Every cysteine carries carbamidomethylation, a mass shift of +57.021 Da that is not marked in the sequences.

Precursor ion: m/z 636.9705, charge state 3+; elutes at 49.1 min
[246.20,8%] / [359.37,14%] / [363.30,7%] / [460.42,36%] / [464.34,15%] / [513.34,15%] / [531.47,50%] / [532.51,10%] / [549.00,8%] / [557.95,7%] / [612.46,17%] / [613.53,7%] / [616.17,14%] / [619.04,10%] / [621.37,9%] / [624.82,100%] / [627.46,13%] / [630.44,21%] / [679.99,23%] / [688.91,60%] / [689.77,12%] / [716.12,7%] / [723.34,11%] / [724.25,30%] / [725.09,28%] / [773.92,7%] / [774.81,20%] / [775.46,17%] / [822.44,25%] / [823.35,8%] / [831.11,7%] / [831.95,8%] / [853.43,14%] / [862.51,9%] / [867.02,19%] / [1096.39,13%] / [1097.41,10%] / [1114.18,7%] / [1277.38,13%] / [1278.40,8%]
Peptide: GQFTVDGSVYDLYTSTR (confidence 90%)
Mods: none
Calculated mass: 1907.8901 Da
Explained intensity: 22%
Cleavages seen: 5 of 16
Measured neutral mass: 1907.890 Da
Explained peaks: 363.30 [y3]; 464.34 [y4]; 627.46 [y5]; 688.91 [y12++]; 862.51 [y15++]; 773.92 [b14++]; 679.99 [y12-H2O++]; 853.43 [y15-H2O++]; 723.34 [b13++ or y6-NH3]

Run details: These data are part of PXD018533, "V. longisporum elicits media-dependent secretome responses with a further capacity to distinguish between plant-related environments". Taxonomy: Verticillium longisporum. Conditions of this sample: strain: Vl43; material: culture supernatant (exoproteome); medium: simulated xylem medium; time: 4 days in test medium after 4 days pre-culture. Protease: trypsin. The mass spectrometer used was LTQ Orbitrap Velos, with CID as the fragmentation method. Low-resolution MS/MS; allow 0.5 m/z on fragment masses.